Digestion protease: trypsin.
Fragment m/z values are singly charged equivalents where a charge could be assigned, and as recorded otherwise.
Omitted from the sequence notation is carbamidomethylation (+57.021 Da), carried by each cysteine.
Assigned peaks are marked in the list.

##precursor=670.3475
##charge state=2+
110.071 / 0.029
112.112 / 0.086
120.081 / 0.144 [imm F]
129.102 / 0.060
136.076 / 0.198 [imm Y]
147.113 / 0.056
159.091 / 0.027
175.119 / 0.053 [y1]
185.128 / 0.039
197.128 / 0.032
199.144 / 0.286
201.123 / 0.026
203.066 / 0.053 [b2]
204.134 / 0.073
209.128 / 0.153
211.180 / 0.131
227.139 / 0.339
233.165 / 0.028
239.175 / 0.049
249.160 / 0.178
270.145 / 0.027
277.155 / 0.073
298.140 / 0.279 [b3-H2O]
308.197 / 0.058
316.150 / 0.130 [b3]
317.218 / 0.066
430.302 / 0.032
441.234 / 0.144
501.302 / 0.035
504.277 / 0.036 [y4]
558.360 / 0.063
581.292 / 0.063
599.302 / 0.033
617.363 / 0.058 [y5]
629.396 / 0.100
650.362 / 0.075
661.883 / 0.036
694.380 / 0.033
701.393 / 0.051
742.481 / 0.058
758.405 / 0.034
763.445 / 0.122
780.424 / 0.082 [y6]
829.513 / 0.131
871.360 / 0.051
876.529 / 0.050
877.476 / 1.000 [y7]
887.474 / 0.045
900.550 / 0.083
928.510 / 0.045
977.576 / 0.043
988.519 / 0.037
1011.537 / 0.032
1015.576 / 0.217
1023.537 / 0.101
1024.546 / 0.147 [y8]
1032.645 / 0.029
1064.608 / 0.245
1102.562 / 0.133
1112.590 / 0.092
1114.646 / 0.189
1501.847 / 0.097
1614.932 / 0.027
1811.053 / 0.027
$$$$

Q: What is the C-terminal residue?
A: Arginine, R.

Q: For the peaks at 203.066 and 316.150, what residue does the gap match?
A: Difference 113.084, in line with leucine or isoleucine (L/I) (residue mass 113.084).

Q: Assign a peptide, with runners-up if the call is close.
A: DSLFPYIELSR
Estimated confidence: 0.99

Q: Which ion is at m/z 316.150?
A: The peak at m/z 316.150 comes from b3, that is, the first 3 residues (DSL), charge 1+.

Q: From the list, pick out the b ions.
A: b2 and b3.

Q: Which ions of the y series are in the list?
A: y1, y4, y5, y6, y7 and y8.

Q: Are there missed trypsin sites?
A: None present.